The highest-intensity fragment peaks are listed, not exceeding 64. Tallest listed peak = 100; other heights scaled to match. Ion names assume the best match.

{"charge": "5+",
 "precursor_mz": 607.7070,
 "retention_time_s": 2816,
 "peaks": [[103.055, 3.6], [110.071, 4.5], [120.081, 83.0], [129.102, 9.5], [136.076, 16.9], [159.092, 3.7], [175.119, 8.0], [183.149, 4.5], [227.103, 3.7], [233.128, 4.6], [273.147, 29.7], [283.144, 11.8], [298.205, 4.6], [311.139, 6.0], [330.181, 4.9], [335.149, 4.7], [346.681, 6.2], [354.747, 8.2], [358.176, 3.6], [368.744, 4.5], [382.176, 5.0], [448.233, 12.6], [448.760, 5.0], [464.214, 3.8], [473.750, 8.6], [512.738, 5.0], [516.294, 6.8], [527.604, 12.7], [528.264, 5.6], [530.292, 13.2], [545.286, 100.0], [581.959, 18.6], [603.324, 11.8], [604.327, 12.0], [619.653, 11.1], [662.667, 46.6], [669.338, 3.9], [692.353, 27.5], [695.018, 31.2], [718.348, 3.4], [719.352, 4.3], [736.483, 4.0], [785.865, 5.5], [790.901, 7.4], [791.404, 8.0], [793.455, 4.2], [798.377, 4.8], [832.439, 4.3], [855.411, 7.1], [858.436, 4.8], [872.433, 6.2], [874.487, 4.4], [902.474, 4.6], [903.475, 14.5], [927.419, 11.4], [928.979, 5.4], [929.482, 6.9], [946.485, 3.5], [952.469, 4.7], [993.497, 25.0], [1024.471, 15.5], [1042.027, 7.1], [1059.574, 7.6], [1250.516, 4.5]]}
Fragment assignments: 175.12 = y1, 335.15 = y2, 448.23 = y3, 545.29 = y4, 273.15 = y4 2+, 692.35 = y5, 346.68 = y5 2+, 855.41 = y6, 952.47 = y7, 736.48 = b6, 368.74 = b6 2+, 448.76 = b7 2+, 1059.57 = b8, 530.29 = b8 2+, 790.90 = b13 2+, 527.60 = b13 3+, 872.43 = b14 2+, 581.96 = b14 3+, 928.98 = b15 2+, 619.65 = b15 3+, 993.50 = b16 2+, 662.67 = b16 3+, 1042.03 = b17 2+, 695.02 = b17 3+, 528.26 = y4-NH3, 719.35 = y11-NH3 2+, 227.10 = PE internal, 283.14 = YF-CO internal, 311.14 = YF internal, 358.18 = PPY internal, 110.07 = immonium H, 120.08 = immonium F, 136.08 = immonium Y, 791.40 = b13 2+ isotope, 929.48 = b15 2+ isotope
Call: RKPQIIC(cam)YPETGHYIEPPYFPLC(cam)R
Conf.: 99%
Runners-up: n/a
Modified residues: carbamidomethylation on C7 and carbamidomethylation on C23; Molecular formula: C140H208N36O36S2; Monoisotopic mass: 3033.4993 Da; Share of listed intensity explained: 75%; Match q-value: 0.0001

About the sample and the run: Taxon: Homo sapiens. Recorded for this sample: material: right atrium biopsy; clinical group: mitral valve regurgitation; fraction: 5. The protease used was trypsin. Instrument: Q Exactive (fragmentation by HCD).